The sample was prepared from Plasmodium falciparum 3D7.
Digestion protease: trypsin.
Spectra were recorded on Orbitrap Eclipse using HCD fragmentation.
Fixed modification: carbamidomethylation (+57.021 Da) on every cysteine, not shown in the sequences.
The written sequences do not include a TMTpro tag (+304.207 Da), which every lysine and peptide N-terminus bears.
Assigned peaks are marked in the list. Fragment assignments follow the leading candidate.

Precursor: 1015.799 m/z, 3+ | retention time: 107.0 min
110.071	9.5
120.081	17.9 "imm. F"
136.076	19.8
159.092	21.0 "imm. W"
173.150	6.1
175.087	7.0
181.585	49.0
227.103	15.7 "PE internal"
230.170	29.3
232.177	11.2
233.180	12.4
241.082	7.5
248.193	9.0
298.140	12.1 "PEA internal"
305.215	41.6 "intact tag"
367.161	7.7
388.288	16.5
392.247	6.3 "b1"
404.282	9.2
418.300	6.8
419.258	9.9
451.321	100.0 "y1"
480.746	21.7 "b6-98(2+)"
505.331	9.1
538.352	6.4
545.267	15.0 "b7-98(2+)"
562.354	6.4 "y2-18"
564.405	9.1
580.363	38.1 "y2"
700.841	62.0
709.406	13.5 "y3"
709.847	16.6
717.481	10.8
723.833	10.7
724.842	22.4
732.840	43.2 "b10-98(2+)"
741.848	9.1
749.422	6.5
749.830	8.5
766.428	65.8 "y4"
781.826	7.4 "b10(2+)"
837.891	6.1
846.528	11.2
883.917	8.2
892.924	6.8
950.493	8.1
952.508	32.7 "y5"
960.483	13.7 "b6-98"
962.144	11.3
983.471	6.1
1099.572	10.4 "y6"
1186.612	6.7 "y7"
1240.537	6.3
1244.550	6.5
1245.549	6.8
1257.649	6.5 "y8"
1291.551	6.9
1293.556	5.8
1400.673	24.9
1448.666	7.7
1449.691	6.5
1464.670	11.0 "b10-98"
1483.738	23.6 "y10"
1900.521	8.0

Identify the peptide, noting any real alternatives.
1) SNS(+79.97)RNDEM(+15.99)LDPEASFWGEEK: 90%
2) S(+79.97)NSRNDEM(+15.99)LDPEASFWGEEK: 5%
Same sequence; the site is what is uncertain.

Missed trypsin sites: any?
Missed sites: 1, after R4.

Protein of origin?
Apical membrane antigen 1 (PF3D7_1133400, Q7KQK5), residues 588 to 607.

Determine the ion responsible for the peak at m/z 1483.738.
The m/z 1483.738 peak is y10, meaning the last 10 residues (PEASFWGEEK), charge 1+.